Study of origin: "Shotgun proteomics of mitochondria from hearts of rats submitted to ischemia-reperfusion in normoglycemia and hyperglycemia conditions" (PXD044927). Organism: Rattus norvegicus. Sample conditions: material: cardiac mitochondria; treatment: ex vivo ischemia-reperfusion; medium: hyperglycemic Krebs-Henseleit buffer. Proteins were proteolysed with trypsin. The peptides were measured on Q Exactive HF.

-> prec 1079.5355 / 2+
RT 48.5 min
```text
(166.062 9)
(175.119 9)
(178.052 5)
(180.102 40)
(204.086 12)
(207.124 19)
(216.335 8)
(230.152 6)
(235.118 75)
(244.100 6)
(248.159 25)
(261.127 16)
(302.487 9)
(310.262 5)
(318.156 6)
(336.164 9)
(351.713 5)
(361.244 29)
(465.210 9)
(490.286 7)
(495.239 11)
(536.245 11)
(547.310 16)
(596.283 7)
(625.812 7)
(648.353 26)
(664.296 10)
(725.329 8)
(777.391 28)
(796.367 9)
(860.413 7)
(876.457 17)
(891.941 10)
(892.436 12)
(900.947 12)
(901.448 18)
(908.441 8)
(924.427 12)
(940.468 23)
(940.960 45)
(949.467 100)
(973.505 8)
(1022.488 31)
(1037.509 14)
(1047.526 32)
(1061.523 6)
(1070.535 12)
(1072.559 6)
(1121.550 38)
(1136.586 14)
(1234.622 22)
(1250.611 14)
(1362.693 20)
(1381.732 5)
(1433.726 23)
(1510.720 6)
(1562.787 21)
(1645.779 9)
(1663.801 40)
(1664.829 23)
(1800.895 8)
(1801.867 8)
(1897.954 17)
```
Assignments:
- 248.159: y2
- 361.244: y3
- 490.286: y4
- 547.310: y5
- 648.353: y6
- 777.391: y7
- 908.441: y8
- 1022.488: y9
- 1121.550: y10
- 1234.622: y11
- 1362.693: y12
- 1433.726: y13
- 1562.787: y14
- 1663.801: y15
- 1800.895: y16
- 900.947: y16^2+
- 1897.954: y17
- 949.467: y17^2+
- 261.127: b2
- 495.239: b4
- 596.283: b5
- 725.329: b6
- 796.367: b7
- 924.427: b8
- 1037.509: b9
- 1136.586: b10
- 1250.611: b11
- 625.812: b11^2+
- 1510.720: b13
- 230.152: y2-H2O
- 891.941: y16-H2O^2+
- 892.436: y16-NH3^2+
- 940.468: y17-H2O^2+
- 940.960: y17-NH3^2+
- 973.505: b9-CH4SO
- 1047.526: precursor-CH4SO^2+
- 1070.535: precursor-H2O^2+
- 207.124: PH-CO internal
- 235.118: PH internal
- 318.156: PHT-H2O internal
- 336.164: PHT internal
- 465.210: PHTE internal
- 536.245: PHTEA internal
- 901.448: y16^2+ 13C
Likeliest peptide: IM(ox)PHTEAQIVNMETGELTK (confidence 90%)
Modified residues: oxidation on M2 | Formula: C91H152N24O32S2 | Theoretical neutral mass: 2157.0446 Da | Mass error: +5.5 ppm | Share of listed intensity explained: 82% | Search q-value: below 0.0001 | Neutral mass: 2157.056 Da | Order not shown by the fragments: I1-M2, T18-K19